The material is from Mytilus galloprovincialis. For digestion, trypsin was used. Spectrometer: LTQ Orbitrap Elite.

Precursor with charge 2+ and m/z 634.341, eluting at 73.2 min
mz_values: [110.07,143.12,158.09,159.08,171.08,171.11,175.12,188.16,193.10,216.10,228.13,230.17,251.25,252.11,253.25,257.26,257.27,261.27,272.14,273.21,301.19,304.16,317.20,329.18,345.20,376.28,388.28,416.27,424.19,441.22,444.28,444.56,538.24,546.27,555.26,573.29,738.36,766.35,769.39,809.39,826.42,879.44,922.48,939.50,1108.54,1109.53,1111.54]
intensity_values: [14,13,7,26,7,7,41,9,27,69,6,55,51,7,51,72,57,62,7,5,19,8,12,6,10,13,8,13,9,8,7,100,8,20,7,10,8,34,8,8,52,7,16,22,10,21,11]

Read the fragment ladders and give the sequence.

Neutral mass 1266.667 Da (precursor m/z 634.341, 2+).

y ions, from the C-terminus, starting at water plus a proton (19.018):
y1 175.12: +156.10 = R
y2 304.16: +129.04 = E
y3 441.22: +137.06 = H
y4 555.26: +114.04 = N
y6 769.39: +214.13 = a gap (could be L/I + T, in either order)
y7 826.42: +57.03 = G
y8 939.50: +113.08 = L/I
Step from the last y ion to MH+: 328.17 = residues not identified by this step

b ions: N-terminus first, starting mass one proton (1.007):
b2 159.08: +158.07 = a gap (could be A + S, or G + T, in either order)
b3 216.10: +57.02 = G
b4 329.18: +113.08 = L/I

Putting the steps together: <158.07>GLLG<214.13>NHER. This is not a full sequence. I and L are not distinguished.

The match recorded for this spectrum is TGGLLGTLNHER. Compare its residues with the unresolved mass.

TG weighs 158.069, for the gap of 158.07.
TL weighs 214.132, for the gap of 214.13.
Total: 1266.668 Da calculated, 1266.667 Da from the precursor.

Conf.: 0.99
Peak assignments: y1+ (175.12), y2+ (304.16), y3+ (441.22), y4+ (555.26), y6+ (769.39), y7+ (826.42), y8+ (939.50), b2+ (159.08), b3+ (216.10), b4+ (329.18), y1-NH3+ (158.09), y3-NH3+ (424.19), y4-NH3+ (538.24), y7-NH3+ (809.39), y8-NH3+ (922.48), a4+ (301.19), int. GGL (228.13), Imm-H (110.07)